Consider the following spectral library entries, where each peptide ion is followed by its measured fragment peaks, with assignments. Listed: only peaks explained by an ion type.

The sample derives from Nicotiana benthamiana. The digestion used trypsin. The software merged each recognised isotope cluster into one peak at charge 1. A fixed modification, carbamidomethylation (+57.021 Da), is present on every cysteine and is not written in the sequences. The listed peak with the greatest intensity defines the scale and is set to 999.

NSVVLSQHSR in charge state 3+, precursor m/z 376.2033
826.453;437 "y7"
727.385;928 "y6"
614.300;999 "y5"
399.209;112 "y3"
276.154;111 "y7 3+"
262.151;114 "y2"
202.083;111 "b2"
175.119;382 "y1"
174.087;168 "a2"
110.071;959 "H immonium"
Conf.: firm

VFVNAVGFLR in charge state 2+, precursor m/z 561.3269
1022.577;164 "y9"
1005.548;26 "y9-NH3"
875.509;999 "y8"
858.483;73 "y8-NH3"
776.441;936 "y7"
759.415;57 "y7-NH3"
662.398;298 "y6"
591.361;338 "y5"
574.335;13 "y5-NH3"
531.293;36 "b5"
514.268;25 "b5-NH3"
492.293;344 "y4"
475.267;11 "y4-NH3"
443.229;12 "b4-NH3"
435.271;18 "y3"
432.225;63 "internal FVNA"
384.224;11 "internal VNAV"
361.186;46 "internal FVN"
346.213;39 "b3"
288.203;21 "y2"
285.156;83 "internal VNA"
271.176;15 "y2-NH3"
247.144;655 "b2"
219.149;750 "a2"
214.118;67 "internal VN"
186.124;15 "internal VN-CO"
186.087;24 "internal NA"
175.119;86 "y1"
171.113;18 "internal AV"
158.092;17 "y1-NH3"
143.118;13 "internal AV-CO"
120.081;501 "F immonium"
Conf.: firm

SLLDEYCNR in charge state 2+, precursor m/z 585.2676
969.408;758 "y7"
856.324;999 "y6"
741.298;416 "y5"
612.255;279 "y4"
449.192;117 "y3"
314.208;43 "b3"
201.123;584 "b2"
175.119;155 "y1"
173.128;875 "a2"
136.076;133 "Y immonium"
Conf.: firm

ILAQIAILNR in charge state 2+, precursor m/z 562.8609
1011.630;144 "y9"
898.546;999 "y8"
881.520;74 "y8-NH3"
827.509;327 "y7"
810.484;65 "y7-NH3"
699.450;511 "y6"
586.367;641 "y5"
515.330;187 "y4"
426.271;96 "b4"
402.246;150 "y3"
384.222;44 "internal AQIA"
313.187;128 "internal LAQ"
298.212;99 "b3"
289.162;51 "y2"
227.175;407 "b2"
199.180;547 "a2"
175.119;116 "y1"
101.071;81 "Q immonium"
Conf.: firm